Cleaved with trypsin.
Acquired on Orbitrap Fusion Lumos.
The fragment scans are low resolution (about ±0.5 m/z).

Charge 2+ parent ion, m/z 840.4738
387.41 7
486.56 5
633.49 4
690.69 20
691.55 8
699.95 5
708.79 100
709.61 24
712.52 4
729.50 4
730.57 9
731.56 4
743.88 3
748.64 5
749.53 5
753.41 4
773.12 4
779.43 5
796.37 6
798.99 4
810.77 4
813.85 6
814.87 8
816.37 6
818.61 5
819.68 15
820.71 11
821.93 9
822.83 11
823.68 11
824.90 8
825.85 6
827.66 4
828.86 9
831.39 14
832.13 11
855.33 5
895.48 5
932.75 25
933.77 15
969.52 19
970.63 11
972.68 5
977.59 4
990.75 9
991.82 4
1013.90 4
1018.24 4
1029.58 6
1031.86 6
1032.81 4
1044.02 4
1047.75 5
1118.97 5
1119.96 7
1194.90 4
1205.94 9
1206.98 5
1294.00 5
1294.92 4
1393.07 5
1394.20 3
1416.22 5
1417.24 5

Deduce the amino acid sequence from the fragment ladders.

For the precursor at m/z 840.4738 in charge state 2+, the neutral mass is 1678.933 Da.

y series, C-terminal residue first, counted from water plus a proton (19.018):
y? 387.41: +368.39 = a stretch of undetermined residues
y? 486.56: +99.15 = V
y? 633.49: +146.93 = F
y? 690.69: +57.20 = G
y? 819.68: +128.99 = E
y? 932.75: +113.07 = L/I
y? 1031.86: +99.11 = V
y? 1118.97: +87.11 = S
y? 1205.94: +86.97 = S
Between the last y ion and the whole peptide (MH+): 474.00 = a stretch of undetermined residues

b ions in order from the N-terminus, measured from a proton (1.007):
b? 748.64: +747.63 = a stretch of undetermined residues
b? 990.75: +242.11 = possibly E + L/I, or K/Q + N (order not shown)
b? 1047.75: +57.00 = G
b? 1194.90: +147.15 = F
b? 1294.00: +99.10 = V
b? 1393.07: +99.07 = V
From the end of the b ladder to the whole peptide (MH+, less water): 268.86 = possibly L/I + R (order not shown)

What the steps support is [474.00]SSVLEGFVV[268.86]; they leave the rest open. Each L may be isoleucine.

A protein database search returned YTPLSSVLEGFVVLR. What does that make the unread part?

- YTPL: calculated 474.248, observed 474.00
- LR: calculated 269.185, observed 268.86
The peptide's calculated mass is 1678.929 Da.

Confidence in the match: confident, 99%
Peak assignments: 387.41 is y3, 486.56 is y4, 633.49 is y5, 690.69 is y6, 691.55 is y6 isotope, 708.79 is y13^2, 730.57 is b7-H2O, 731.56 is b7-H2O isotope, 748.64 is b7, 819.68 is y7, 932.75 is y8, 933.77 is y8 isotope, 972.68 is b9-H2O, 990.75 is b9, 991.82 is b9 isotope, 1013.90 is y9-H2O, 1031.86 is y9, 1032.81 is y9 isotope, 1047.75 is b10, 1118.97 is y10, 1194.90 is b11, 1205.94 is y11, 1206.98 is y11 isotope, 1294.00 is b12, 1294.92 is b12 isotope, 1393.07 is b13, 1394.20 is b13 isotope